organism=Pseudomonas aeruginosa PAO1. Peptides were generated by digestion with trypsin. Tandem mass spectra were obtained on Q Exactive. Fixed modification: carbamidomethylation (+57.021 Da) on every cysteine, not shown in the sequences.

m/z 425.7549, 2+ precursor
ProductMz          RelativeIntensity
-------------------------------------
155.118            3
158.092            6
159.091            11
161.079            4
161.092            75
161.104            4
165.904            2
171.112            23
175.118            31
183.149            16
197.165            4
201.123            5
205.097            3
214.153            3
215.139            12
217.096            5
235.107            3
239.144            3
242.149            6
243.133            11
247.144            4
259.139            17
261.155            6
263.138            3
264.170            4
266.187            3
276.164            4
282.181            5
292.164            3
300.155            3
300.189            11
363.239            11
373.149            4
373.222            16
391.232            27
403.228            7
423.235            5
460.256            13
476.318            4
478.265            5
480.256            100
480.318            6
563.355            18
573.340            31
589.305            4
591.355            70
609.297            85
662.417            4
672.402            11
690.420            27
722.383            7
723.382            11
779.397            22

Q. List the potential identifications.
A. {"KYVSIVAA": "99%"}

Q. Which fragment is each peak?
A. 161.092 is y2 | 264.170 is a2 | 282.181 is internal-VSI-H2O | 292.164 is b2 | 300.189 is internal-VSI | 363.239 is a3 | 373.222 is b3-H2O | 391.232 is b3 | 460.256 is b4-H2O | 478.265 is b4 | 563.355 is a5 | 573.340 is b5-H2O | 591.355 is b5 | 662.417 is a6 | 672.402 is b6-H2O | 690.420 is b6
Likely also present: AGLEGFTR (2+), giving 175.118 is y1 | 242.149 is b3 | 276.164 is y2 | 423.235 is y3 | 480.256 is y4 | 609.297 is y5 | 722.383 is y6 | 779.397 is y7